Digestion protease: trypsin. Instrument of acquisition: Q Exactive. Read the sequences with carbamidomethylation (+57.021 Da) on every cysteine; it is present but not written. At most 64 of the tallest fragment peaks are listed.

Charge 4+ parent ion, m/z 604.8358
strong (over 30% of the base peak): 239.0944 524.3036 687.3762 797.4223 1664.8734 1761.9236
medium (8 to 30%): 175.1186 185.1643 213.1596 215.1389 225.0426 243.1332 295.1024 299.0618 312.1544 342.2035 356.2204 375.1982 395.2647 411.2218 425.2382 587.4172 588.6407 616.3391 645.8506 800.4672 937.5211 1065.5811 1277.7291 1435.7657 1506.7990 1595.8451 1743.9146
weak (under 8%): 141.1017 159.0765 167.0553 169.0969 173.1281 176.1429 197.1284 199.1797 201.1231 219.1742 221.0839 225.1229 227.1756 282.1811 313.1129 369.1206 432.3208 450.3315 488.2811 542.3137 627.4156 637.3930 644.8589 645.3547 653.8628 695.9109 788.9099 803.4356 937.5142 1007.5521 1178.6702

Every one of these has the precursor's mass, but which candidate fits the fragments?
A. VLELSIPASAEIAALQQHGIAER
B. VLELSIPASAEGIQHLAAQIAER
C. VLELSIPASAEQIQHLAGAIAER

Answer: C
Counting the matched b and y ions gives 12 for A, 14 for B and 18 for C.

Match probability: 99%
Fragment ions:
- 1761.9236: y17
- 1664.8734: y16
- 687.3762: y7
- 524.3036: b5-H2O
- 797.4223: y15++
- 616.3391: y6
- 937.5211: y9
- 185.1643: a2
- 1743.9146: y17-H2O
- 800.4672: y8
- 1435.7657: y13
- 1506.7990: y14
- 243.1332: int(LE)
- 213.1596: b2
- 1065.5811: y10
- 342.2035: b3
- 215.1389: int(LE-CO)
- 175.1186: y1
- 645.8506: y12-NH3++ iso1
- 375.1982: y3
- 356.2204: int(LEL)
- 542.3137: b5
- 141.1017: int(PA-CO)
- 645.3547: y12-NH3++
- 173.1281: int(LS-CO)
- 637.3930: b6-H2O
- 644.8589: y12-H2O++
- 201.1231: int(LS)
- 282.1811: int(IPA)
- 169.0969: int(PA)
- 653.8628: y12++
- 225.1229: int(LE-H2O)
- 1178.6702: y11
- 159.0765: int(AS)
- 788.9099: y15-NH3++
- 488.2811: y4